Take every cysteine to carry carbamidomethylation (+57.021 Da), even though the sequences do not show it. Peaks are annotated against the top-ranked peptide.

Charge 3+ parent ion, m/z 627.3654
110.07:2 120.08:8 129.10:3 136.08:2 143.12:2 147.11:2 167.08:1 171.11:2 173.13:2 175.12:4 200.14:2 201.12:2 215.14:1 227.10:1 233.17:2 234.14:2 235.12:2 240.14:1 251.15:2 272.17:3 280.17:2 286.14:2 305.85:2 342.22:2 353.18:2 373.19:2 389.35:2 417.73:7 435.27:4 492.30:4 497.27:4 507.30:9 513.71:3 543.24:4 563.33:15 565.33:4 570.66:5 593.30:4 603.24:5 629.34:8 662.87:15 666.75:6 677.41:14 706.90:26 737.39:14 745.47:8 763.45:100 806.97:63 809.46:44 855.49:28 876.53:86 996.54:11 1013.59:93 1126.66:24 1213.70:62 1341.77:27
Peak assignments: 175.12: y1; 435.27: y3; 492.30: y4; 563.33: y5; 763.45: y7; 876.53: y8; 1013.59: y9; 507.30: y9^2; 1213.70: y11; 1341.77: y12; 706.90: y13^2; 806.97: y15^2; 855.49: y16^2; 570.66: y16^3; 171.11: b2; 662.87: y12-17^2; 737.39: b8-17; 143.12: a2; 173.13: internal SL-28; 201.12: internal SL; 251.15: internal LH; 497.27: internal PSLAQ; 110.07: imm H; 120.08: imm F
Match: VAPSLAQSLHLSLAGLFR
Estimated probability: 99%
Mods: none; Formula: C86H142N24O23; Precursor error: +3.4 ppm; Matched intensity: 76%; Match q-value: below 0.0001; Protein: Putative transmembrane protein (BN1205_054570, V4ZBY1); Location: 2805-2822; Organism: Toxoplasma gondii; Residues the ladder does not order: V1-A2, S4-L5, S8-L9, S12-L13, L16-F17

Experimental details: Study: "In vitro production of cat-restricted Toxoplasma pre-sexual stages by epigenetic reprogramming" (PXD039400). The study covers Homo sapiens and Toxoplasma gondii RH. Sample conditions: strain: RH AP2XII-1 mAID / AP2XI-2 mAID; material: infected human foreskin fibroblast cells; genotype: AP2XII-1 and AP2XI-2 conditional double knockdown (auxin-inducible degron); treatment: indole-3-acetic acid (AP2 depletion); time: 48 h; medium: DMEM with 10% fetal bovine serum. Digestion of the proteins employed trypsin. MS/MS acquired on Q Exactive HF.